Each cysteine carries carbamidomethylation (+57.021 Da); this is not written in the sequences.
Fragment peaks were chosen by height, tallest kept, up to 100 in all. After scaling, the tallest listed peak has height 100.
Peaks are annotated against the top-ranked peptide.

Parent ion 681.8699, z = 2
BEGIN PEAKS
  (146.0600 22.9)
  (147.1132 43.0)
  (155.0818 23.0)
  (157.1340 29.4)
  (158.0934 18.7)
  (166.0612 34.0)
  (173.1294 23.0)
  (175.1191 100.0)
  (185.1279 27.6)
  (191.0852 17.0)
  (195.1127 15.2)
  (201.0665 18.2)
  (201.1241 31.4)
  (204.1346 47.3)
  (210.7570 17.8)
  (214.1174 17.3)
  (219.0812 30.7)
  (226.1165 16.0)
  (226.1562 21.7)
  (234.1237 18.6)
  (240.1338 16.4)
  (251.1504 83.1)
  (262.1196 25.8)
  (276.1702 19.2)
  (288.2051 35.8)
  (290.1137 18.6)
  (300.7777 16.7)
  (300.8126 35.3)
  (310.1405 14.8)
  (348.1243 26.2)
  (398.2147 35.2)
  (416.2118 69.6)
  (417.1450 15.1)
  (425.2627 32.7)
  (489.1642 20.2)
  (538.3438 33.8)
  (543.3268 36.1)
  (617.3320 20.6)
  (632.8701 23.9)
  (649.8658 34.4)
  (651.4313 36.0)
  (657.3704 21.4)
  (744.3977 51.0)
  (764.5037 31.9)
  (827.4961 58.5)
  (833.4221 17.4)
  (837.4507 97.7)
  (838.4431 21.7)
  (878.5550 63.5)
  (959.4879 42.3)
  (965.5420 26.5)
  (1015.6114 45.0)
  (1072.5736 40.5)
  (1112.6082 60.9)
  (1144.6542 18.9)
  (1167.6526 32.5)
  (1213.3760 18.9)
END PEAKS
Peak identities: {"y1 +R": 175.1191, "y2 +L": 288.2051, "y3 +H": 425.2627, "y4 +L": 538.3438, "y5 +L": 651.4313, "y6 +L": 764.5037, "y7 +N": 878.5550, "y8 +H": 1015.6114, "y9 +E": 1144.6542, "b2 +M(+15.99)A": 219.0812, "b3 +E": 348.1243, "y1-17": 158.0934, "b2-64": 155.0818, "b2-18": 201.0665, "a2": 191.0852, "parent-64^2+": 649.8658}
Potential peptides:
- M(+15.99)AEHNLLLHLR	very strong, 99%
Modifications: oxidation on M1
Organism: Rattus norvegicus
Observed mass: 1361.725 Da

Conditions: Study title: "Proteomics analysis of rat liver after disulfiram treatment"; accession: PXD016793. Biological source: Rattus norvegicus. The sample: strain: Sprague-Dawley; material: liver; treatment: none (standard diet alone); dose: 0 mg/kg body weight; medium: standard diet; time: 12 weeks. Enzyme: trypsin. The measurements used Q Exactive as the mass spectrometer and HCD for fragmentation.